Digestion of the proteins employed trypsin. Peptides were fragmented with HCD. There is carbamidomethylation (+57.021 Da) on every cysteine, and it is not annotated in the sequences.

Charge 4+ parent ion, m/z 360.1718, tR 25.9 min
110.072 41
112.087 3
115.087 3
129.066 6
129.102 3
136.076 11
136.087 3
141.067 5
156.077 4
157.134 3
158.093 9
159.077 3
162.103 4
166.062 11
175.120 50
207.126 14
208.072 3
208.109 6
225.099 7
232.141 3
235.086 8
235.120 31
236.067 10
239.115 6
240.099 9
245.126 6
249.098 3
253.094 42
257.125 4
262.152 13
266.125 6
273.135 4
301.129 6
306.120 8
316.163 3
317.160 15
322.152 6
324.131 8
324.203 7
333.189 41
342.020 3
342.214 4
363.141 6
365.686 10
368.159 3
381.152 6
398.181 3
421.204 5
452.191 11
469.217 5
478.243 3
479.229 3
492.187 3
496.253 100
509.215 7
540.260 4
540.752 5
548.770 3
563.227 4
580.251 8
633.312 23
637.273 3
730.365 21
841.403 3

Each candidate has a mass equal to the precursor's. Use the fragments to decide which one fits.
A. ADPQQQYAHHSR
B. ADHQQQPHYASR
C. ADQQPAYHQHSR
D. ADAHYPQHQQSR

Which one? B, ADHQQQPHYASR. Ion types: b and y; matched: 2 for A, 11 for B, 2 for C and 2 for D.

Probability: 99%
Peaks accounted for: 110.072: immonium H, 112.087: immonium R-NH3, 136.076: immonium Y, 158.093: y1-NH3+, 159.077: a2+, 175.120: y1+, 207.126: int(PH-CO), 225.099: int(DH-CO), 235.120: int(PH), 245.126: y2-NH3+, 253.094: int(DH), 257.125: int(QQ), 262.152: y2+, 266.125: int(HQ), 273.135: int(HY-CO), 301.129: int(HY), 306.120: b3-H2O+, 316.163: y3-NH3+, 317.160: y5++, 324.131: b3+, 333.189: y3+, 365.686: y6++, 381.152: int(DHQ), 398.181: int(PHY), 421.204: y7-NH3++, 452.191: b4+, 469.217: int(PHYA), 478.243: y4-H2O+, 479.229: y4-NH3+, 496.253: y4+, 509.215: int(DHQQ), 548.770: y9-H2O++, 563.227: b5-NH3+, 580.251: b5+, 633.312: y5+, 730.365: y6+, 841.403: y7-NH3+